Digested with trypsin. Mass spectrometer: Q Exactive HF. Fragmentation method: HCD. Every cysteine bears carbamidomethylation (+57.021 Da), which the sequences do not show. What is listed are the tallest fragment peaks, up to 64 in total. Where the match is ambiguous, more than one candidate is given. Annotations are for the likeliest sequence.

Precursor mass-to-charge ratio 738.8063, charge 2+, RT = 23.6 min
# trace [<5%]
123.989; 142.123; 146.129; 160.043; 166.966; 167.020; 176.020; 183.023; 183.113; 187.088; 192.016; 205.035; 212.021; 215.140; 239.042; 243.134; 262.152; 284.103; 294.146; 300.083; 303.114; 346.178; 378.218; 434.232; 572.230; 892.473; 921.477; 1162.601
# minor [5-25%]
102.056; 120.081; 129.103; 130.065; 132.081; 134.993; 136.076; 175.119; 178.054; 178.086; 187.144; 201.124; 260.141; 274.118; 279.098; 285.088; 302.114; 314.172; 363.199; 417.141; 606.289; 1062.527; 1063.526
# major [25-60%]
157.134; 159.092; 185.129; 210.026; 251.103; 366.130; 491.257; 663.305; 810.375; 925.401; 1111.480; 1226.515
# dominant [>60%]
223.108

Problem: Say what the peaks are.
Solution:
| m/z | ion |
|---|---|
| 120.081 | imm F |
| 136.076 | imm Y |
| 159.092 | imm W |
| 175.119 | y1 |
| 223.108 | a2 |
| 251.103 | b2 |
| 262.152 | y2 |
| 274.118 | int DW-CO |
| 279.098 | int YD |
| 302.114 | int DW |
| 363.199 | y3 |
| 366.130 | b3 |
| 417.141 | int DWD |
| 434.232 | y4 |
| 491.257 | y5 |
| 606.289 | y6 |
| 663.305 | y7 |
| 810.375 | y8 |
| 925.401 | y9 |
| 1111.480 | y10 |
| 1226.515 | y11 |

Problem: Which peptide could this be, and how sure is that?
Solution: SYDWDFGDGATSR
Confidence: confident, 99%